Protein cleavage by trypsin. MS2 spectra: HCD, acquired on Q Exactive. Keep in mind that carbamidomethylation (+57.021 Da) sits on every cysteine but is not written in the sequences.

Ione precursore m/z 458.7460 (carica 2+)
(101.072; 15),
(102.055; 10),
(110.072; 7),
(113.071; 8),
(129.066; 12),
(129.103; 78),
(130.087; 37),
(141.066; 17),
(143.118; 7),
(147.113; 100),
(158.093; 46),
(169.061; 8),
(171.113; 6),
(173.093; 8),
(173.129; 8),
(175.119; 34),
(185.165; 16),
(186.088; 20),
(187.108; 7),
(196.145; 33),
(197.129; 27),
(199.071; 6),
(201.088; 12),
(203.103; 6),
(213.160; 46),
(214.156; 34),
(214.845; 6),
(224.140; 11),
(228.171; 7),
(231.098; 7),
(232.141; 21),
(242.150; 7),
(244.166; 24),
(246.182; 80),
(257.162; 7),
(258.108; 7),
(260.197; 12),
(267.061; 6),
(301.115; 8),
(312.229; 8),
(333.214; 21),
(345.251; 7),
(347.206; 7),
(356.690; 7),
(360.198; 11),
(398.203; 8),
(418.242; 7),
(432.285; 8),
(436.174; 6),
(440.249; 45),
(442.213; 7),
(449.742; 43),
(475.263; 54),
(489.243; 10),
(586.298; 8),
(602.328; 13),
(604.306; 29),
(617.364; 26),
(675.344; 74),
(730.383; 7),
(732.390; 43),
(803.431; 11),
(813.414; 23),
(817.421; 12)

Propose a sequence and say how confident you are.
QIAEGAATR [99%]

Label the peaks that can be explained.
675.34 [y7]; 475.26 [y5]; 158.09 [y1-NH3]; 449.74 [prec-H2O++]; 175.12 [y1]; 214.16 [a2]; 604.31 [y6]; 101.07 [a1]; 224.14 [b2-H2O]; 102.06 [imm. E]; 586.30 [y6-H2O]; 258.11 [int. AEG]; 347.21 [y3]; 242.15 [b2]; 418.24 [y4]

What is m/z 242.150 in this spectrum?
m/z 242.150 = b2; the first 2 residues (QI), charge 1+.

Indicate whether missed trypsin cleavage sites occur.
No, none.